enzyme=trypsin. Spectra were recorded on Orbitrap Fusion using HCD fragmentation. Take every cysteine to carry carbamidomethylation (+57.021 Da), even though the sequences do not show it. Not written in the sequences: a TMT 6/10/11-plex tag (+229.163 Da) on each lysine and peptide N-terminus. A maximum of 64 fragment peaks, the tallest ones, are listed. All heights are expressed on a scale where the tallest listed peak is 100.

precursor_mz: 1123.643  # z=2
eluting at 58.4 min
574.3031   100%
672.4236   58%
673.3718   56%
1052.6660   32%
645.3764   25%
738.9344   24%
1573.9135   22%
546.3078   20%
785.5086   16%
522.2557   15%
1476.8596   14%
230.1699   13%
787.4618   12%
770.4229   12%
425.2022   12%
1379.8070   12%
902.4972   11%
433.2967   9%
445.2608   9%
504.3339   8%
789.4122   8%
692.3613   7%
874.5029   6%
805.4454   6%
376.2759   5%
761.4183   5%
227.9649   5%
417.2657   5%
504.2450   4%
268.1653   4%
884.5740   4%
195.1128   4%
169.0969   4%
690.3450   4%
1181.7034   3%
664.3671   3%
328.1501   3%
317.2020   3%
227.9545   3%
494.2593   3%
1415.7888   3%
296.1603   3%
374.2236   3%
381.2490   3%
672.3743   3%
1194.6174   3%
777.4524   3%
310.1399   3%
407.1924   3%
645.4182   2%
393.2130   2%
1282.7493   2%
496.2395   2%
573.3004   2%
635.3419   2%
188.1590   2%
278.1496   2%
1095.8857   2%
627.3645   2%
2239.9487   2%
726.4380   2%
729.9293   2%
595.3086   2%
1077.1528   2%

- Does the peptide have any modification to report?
  Modifications to report: none.

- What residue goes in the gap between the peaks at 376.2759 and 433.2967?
  The spacing comes out at 57.0208. That corresponds to glycine (G), residue mass 57.0215.

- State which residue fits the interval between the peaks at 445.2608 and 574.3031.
  gap=129.0423; residue=glutamate (E); residue mass=129.0426

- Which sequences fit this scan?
  SGAEVPPPTEPAVLPAAGK
Confidence in the match: 99%

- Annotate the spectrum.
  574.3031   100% [b4+]
672.4236   58% [y5+]
673.3718   56% [b5+]
1052.6660   32% [y9+]
645.3764   25% [a5+]
738.9344   24% [y13++]
1573.9135   22% [y14+]
546.3078   20% [a4+]
785.5086   16% [y6+]
522.2557   15% [PPPTE internal]
1476.8596   14% [y13+]
230.1699   13% [tag ion]
787.4618   12% [y14++]
770.4229   12% [b6+]
425.2022   12% [PPTE internal]
1379.8070   12% [y12+]
902.4972   11% [n/a]
433.2967   9% [y2+]
445.2608   9% [b3+]
504.3339   8% [y3+]
789.4122   8% [n/a]
692.3613   7% [n/a]
874.5029   6% [n/a]
805.4454   6% [n/a]
376.2759   5% [y1+]
761.4183   5% [n/a]
227.9649   5% [n/a]
417.2657   5% [a3+]
504.2450   4% [n/a]
268.1653   4% [PAV internal]
884.5740   4% [y7+]
195.1128   4% [PP internal]
169.0969   4% [PA internal]
690.3450   4% [n/a]
1181.7034   3% [y10+]
664.3671   3% [n/a]
328.1501   3% [PTE internal]
317.2020   3% [b1+]
227.9545   3% [n/a]
494.2593   3% [n/a]
1415.7888   3% [n/a]
296.1603   3% [PPT internal]
374.2236   3% [b2+]
381.2490   3% [PAVL internal]
672.3743   3% [n/a]
1194.6174   3% [b10+]
777.4524   3% [n/a]
310.1399   3% [PTE-H2O internal]
407.1924   3% [n/a]
645.4182   2% [n/a]
393.2130   2% [PPPT internal]
1282.7493   2% [y11+]
496.2395   2% [PTEPA internal]
573.3004   2% [n/a]
635.3419   2% [n/a]
188.1590   2% [n/a]
278.1496   2% [PPT-H2O internal]
1095.8857   2% [n/a]
627.3645   2% [n/a]
2239.9487   2% [n/a]
726.4380   2% [n/a]
729.9293   2% [y13-H2O++]
595.3086   2% [PTEPAV internal]
1077.1528   2% [n/a]

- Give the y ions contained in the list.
  y1, y2, y3, y5, y6, y7, y9, y10, y11, y12, y13 and y14.